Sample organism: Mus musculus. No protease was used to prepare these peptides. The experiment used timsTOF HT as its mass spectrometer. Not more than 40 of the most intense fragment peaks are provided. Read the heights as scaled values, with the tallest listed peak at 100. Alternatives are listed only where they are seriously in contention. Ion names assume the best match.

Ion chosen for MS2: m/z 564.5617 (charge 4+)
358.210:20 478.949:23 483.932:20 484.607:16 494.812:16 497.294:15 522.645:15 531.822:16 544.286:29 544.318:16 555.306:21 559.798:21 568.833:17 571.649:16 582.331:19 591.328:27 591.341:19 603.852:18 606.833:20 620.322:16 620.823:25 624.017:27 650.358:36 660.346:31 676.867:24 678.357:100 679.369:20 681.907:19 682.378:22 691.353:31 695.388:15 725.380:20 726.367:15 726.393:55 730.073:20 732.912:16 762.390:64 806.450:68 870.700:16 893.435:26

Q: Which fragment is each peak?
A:
y3 +NPK	358.21
y4 +W	544.29
y5 +F	691.35
y6 +A	762.39
y7 +M	893.44
y10^2 +FAK	620.32
y11^2 +I	676.87
y12^2 +P	725.38
y12^3	483.93
b5	591.33
b6 +S	678.36
b7 +K	806.45
b10^2 +PIF	582.33
b12^2 +AK	681.91
b6-H2O	660.35
a6	650.36

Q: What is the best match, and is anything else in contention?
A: SSRFLSKPIFAKMAFWNPK
Conf.: confident, 99%

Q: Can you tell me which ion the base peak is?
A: At m/z 678.357 the ion is b6, which denotes the first 6 residues (SSRFLS), charge 1+.